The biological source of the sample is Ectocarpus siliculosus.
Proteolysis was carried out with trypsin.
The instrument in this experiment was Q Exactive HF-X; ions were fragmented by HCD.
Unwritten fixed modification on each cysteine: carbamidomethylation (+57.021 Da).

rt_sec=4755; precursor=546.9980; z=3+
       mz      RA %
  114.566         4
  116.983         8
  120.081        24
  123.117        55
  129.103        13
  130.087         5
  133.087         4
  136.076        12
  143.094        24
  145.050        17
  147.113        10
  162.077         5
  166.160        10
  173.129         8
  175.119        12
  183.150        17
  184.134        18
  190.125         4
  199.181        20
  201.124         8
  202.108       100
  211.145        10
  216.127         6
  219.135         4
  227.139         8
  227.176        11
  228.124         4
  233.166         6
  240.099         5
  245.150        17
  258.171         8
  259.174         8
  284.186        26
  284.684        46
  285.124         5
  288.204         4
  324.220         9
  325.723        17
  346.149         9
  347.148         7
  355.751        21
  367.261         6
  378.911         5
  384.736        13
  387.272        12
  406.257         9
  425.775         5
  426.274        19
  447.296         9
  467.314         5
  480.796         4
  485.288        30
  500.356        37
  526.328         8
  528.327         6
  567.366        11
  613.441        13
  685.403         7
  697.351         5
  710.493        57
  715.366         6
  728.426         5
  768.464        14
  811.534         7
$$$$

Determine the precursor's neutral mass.
1637.972 Da; that is (m/z − 1.00728) times 3.

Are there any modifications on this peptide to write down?
The answer is no.

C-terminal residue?
R = arginine.

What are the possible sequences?
LIEQSSGLTPILVIR (confidence 0.99)

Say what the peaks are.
[(175.119, "y(1)"), (288.204, "y(2)"), (387.272, "y(3)"), (500.356, "y(4)"), (613.441, "y(5)"), (710.493, "y(6)"), (355.751, "y(6)++"), (811.534, "y(7)"), (227.176, "b(2)"), (715.366, "b(7)"), (526.328, "y(10)-NH3++"), (697.351, "b(7)-H2O"), (199.181, "a(2)")]